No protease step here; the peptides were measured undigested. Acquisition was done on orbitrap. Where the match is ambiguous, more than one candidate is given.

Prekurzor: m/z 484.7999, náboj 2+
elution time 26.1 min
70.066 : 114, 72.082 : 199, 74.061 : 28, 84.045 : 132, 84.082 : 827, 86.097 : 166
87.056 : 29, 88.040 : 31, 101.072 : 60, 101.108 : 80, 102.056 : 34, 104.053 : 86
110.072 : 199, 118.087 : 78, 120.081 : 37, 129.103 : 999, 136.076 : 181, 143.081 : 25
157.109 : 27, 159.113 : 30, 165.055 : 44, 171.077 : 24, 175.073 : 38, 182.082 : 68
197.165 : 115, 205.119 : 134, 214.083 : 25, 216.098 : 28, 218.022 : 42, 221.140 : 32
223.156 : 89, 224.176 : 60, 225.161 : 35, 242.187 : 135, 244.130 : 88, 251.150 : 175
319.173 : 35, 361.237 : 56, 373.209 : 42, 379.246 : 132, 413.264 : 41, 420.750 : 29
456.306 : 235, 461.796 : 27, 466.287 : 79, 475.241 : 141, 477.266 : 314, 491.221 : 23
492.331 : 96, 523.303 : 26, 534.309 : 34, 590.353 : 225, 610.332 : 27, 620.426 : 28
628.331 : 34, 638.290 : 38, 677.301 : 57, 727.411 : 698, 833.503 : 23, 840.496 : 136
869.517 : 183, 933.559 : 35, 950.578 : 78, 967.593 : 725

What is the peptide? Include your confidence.
KLHIKGSSV
Probability correct: 99%

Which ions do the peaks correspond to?
118.09 -> y(1)+ +V, 205.12 -> y(2)+ +S, 477.27 -> y(5)+ +KGS, 590.35 -> y(6)+ +I, 727.41 -> y(7)+ +H, 840.50 -> y(8)+ +L, 420.75 -> y(8)++, 242.19 -> b(2)+ +KL, 379.25 -> b(3)+ +H, 492.33 -> b(4)+ +I, 620.43 -> b(5)+ +K, 224.18 -> b(2)-H2O+, 225.16 -> b(2)-NH3+, 361.24 -> b(3)-H2O+, 833.50 -> b(8)-H2O+, 101.11 -> a(1)+, 72.08 -> imm(V), 84.08 -> imm(K-NH3), 86.10 -> imm(L/I), 110.07 -> imm(H)